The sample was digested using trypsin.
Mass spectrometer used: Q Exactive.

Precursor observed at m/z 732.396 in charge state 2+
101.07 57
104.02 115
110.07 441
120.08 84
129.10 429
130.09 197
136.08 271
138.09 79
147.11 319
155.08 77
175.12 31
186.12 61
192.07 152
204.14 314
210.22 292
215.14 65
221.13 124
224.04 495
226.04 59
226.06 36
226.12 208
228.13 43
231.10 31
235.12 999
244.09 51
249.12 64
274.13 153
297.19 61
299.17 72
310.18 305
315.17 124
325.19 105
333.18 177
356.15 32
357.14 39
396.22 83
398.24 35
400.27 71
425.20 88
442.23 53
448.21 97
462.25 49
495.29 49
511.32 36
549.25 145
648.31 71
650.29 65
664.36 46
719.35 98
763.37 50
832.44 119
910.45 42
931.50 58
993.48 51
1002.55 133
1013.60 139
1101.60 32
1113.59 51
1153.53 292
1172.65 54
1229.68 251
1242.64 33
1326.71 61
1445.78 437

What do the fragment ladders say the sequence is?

Since the precursor at m/z 732.396 has charge 2+, its neutral mass is 1462.777 Da.

y series, C-terminal end first, starting from the mass of water plus a proton (19.018):
y1 147.11: +128.09 = K
y2 204.14: +57.03 = G
y3 333.18: +129.04 = E
y4 448.21: +115.03 = D
y5 549.25: +101.04 = T
y6 648.31: +99.06 = V
y7 719.35: +71.04 = A
y8 832.44: +113.09 = L/I
y9 931.50: +99.06 = V
y10 1002.55: +71.05 = A
y11 1101.60: +99.05 = V
y12 1172.65: +71.05 = A
y13 1229.68: +57.03 = G
Going from the last y ion to the whole peptide (MH+): 234.10 = a gap that may be A + Y, or F + S, or H + P (this step gives no order)

b-ion series, N-terminus onward, starting at 1.007 (a proton):
b2 235.12: +234.11 = a gap that may be A + Y, or F + S, or H + P (this step gives no order)
b 462.25: +227.13 = a gap that may be A + R, or L/I + N, or Q + V (this step gives no order)

What the steps support is <234.11>GAVAVLAVTDEGK; they leave the rest open. Any L could be I.

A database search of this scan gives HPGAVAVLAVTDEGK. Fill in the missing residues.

- HP: calculated 234.112, observed 234.11
Its calculated mass is 1462.778 Da, and the precursor gives 1462.777.

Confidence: 0.99
Annotated peaks:
110.07  H immonium
129.10  y1-H2O
130.09  y1-NH3
147.11  y1
155.08  PG internal
186.12  y2-H2O
204.14  y2
226.12  PGA internal
228.13  GAV internal
235.12  b2
274.13  b3-H2O
299.17  GAVA internal
315.17  y3-H2O
325.19  PGAV internal
333.18  y3
396.22  PGAVA internal
448.21  y4
462.25  b5
495.29  PGAVAV internal
549.25  y5
648.31  y6
719.35  y7
832.44  y8
931.50  y9
1002.55  y10
1101.60  y11
1113.59  b12-H2O
1172.65  y12
1229.68  y13
1242.64  b13-H2O
1326.71  y14